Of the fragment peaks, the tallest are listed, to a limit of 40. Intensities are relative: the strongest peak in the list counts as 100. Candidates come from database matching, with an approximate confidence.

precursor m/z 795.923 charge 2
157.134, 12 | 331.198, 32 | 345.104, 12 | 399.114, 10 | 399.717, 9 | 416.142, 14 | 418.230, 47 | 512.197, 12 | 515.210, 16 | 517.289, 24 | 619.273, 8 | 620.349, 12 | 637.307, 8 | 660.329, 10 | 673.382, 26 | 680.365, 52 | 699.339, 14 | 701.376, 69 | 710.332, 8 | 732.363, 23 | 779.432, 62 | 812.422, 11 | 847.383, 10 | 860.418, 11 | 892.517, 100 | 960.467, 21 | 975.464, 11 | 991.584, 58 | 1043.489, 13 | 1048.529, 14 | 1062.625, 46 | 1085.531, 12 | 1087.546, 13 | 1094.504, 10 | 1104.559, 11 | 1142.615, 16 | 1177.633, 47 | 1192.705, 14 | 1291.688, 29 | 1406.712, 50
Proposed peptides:
1) AIDNDAVIVYVSPSK (0.99)
Modifications: none | Chemical formula: C71H115N17O24 | Share of listed intensity explained: 64% | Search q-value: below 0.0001 | Precursor neutral mass: 1589.831 Da | Stretches of unproven order: A1-I2, P13-K15
What each peak is:
157.134, 12 = a2 | 331.198, 32 = y3 | 345.104, 12 = internal DND | 399.114, 10 = ? | 399.717, 9 = ? | 416.142, 14 = internal DNDA | 418.230, 47 = y4 | 512.197, 12 = b5-NH3 | 515.210, 16 = ? | 517.289, 24 = y5 | 619.273, 8 = ? | 620.349, 12 = ? | 637.307, 8 = ? | 660.329, 10 = ? | 673.382, 26 = ? | 680.365, 52 = y6 | 699.339, 14 = b7 | 701.376, 69 = ? | 710.332, 8 = ? | 732.363, 23 = ? | 779.432, 62 = y7 | 812.422, 11 = b8 | 847.383, 10 = ? | 860.418, 11 = ? | 892.517, 100 = y8 | 960.467, 21 = ? | 975.464, 11 = ? | 991.584, 58 = y9 | 1043.489, 13 = ? | 1048.529, 14 = ? | 1062.625, 46 = y10 | 1085.531, 12 = ? | 1087.546, 13 = ? | 1094.504, 10 = ? | 1104.559, 11 = ? | 1142.615, 16 = ? | 1177.633, 47 = y11 | 1192.705, 14 = ? | 1291.688, 29 = y12 | 1406.712, 50 = y13

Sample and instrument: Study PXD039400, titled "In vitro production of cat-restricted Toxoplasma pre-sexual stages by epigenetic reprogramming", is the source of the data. The study's record names Homo sapiens and Toxoplasma gondii RH. Experimental condition: strain: RH AP2XII-1 mAID / AP2XI-2 mAID; material: infected human foreskin fibroblast cells; genotype: AP2XII-1 and AP2XI-2 conditional double knockdown (auxin-inducible degron); treatment: indole-3-acetic acid (AP2 depletion); time: 48 h; medium: DMEM with 10% fetal bovine serum. Protein digestion was performed with trypsin. MS instrument: Q Exactive HF.